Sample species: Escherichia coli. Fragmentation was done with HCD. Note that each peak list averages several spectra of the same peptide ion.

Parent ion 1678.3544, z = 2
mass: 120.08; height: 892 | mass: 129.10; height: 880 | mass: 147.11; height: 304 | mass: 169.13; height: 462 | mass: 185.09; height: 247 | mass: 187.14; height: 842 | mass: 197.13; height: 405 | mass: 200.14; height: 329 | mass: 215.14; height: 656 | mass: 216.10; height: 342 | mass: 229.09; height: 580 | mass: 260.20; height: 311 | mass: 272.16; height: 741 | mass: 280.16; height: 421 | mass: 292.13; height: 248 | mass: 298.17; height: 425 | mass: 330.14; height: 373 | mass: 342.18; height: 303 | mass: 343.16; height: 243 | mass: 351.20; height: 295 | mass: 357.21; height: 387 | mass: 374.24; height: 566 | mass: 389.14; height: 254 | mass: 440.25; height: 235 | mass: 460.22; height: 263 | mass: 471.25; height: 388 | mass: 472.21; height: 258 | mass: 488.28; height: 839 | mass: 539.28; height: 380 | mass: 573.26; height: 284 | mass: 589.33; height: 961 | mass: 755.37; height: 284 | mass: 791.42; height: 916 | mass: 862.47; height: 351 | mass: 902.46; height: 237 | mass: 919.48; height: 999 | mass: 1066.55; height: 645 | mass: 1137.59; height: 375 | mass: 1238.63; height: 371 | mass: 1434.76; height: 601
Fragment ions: immonium F (120.08), y1-H2O (129.10), y1 (147.11), a2 (187.14), b2-H2O (197.13), b2 (215.14), internal-TN (216.10), internal-NN (229.09), y2 (260.20), b3 (272.16), internal-PVT-H2O (280.16), internal-GFS (292.13), internal-PVT (298.17), internal-TNN (330.14), internal-NNI (342.18), internal-GLDG (343.16), y3-NH3 (357.21), y3 (374.24), y4-NH3 (471.25), internal-KNND (472.21), y4 (488.28), b6-H2O (539.28), y5 (589.33), y8 (862.47), y9-NH3 (902.46), y9 (919.48), y10 (1066.55), y11 (1137.59), y12 (1238.63), y14 (1434.76)
Sequence: TLGLDGFSVKNNDTVTTSAPVTAFGATTTNNIK
ID confidence: 0.90
Runners-up: nothing close
PTMs: none
Chemical formula: C145H235N39O52
Calculated mass: 3354.6943 Da
Matched intensity: 81%
Bond coverage: 13 of 32
Protein's organism: Escherichia coli
Order not shown by the fragments: T1-L2, L4-A19, P20-V21, A26-T28